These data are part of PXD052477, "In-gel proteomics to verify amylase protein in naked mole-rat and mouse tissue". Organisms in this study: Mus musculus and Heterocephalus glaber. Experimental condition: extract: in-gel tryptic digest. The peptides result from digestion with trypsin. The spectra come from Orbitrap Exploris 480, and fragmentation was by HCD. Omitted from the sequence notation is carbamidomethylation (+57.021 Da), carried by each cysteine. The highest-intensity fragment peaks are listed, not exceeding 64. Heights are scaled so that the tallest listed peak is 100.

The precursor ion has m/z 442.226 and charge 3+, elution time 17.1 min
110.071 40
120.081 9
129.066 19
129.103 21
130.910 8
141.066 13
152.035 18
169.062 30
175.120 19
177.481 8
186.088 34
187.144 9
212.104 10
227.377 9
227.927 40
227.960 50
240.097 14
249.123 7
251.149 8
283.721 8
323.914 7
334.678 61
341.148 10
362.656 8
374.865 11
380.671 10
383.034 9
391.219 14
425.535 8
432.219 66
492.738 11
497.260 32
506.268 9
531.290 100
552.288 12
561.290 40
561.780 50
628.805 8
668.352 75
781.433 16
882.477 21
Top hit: GQQETLHVQER
Confidence in the match: very strong, 99%
Chemical formula: C54H89N19O20
Monoisotopic mass: 1323.6531 Da
Share of listed intensity explained: 65%
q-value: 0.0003
Taxon: Mus musculus
Order taken from the database: G1-Q2, Q9-E10
Peak identities: Imm-H 110.071 | b2-NH3+ 169.062 | y1+ 175.120 | b2+ 186.088 | internal-LH 251.149 | y5++ 334.678 | y6++ 391.219 | y3+ 432.219 | y8-H2O++ 497.260 | y8++ 506.268 | y4+ 531.290 | y9-H2O++ 561.290 | y9-NH3++ 561.780 | y5+ 668.352 | y6+ 781.433 | y7+ 882.477